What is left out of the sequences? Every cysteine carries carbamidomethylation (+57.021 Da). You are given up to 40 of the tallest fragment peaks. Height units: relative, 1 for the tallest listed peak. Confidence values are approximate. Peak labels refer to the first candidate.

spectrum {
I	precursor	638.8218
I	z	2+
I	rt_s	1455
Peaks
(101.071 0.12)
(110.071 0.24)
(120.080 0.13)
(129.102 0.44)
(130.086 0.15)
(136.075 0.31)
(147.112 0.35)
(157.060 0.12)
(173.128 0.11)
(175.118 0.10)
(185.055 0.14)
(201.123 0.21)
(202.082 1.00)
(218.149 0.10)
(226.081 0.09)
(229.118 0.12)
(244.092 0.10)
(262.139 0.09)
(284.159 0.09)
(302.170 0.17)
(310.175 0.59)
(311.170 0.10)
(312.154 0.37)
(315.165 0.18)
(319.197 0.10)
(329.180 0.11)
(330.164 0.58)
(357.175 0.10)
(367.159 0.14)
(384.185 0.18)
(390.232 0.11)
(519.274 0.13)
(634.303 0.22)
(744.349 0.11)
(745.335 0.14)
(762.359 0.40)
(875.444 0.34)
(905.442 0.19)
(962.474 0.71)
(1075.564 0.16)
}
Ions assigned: y1 147.112, y2 218.149, y3 319.197, y4 390.232, y5 519.274, y6 634.303, y7 762.359, y8 875.444, y9 962.474, y10 1075.564, b2 202.082, b3 315.165, y1-H2O 129.102, y1-NH3 130.086, y2-NH3 201.123, y3-NH3 302.170, y7-H2O 744.349, y7-NH3 745.335, b2-NH3 185.055, b4-H2O 384.185, QD internal 244.092, SIQ-H2O internal 311.170, SIQ internal 329.180, IQD internal 357.175, immonium Q 101.071
Candidate: SNLSIQDEATAK - near certain
Chemical formula: C52H89N15O22
Calculated mass: 1275.6307 Da
Precursor mass error: -1.3 ppm
Intensity explained: 64%
Cleavages seen: 10 of 11
Neutral mass: 1275.629 Da

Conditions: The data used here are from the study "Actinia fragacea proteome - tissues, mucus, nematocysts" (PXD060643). Organism of origin: Actinia fragacea. Recorded for this sample: extract: SDT buffer protein extract, trypsin digest. The protein sample was treated with trypsin for digestion. Data were collected on Q Exactive HF.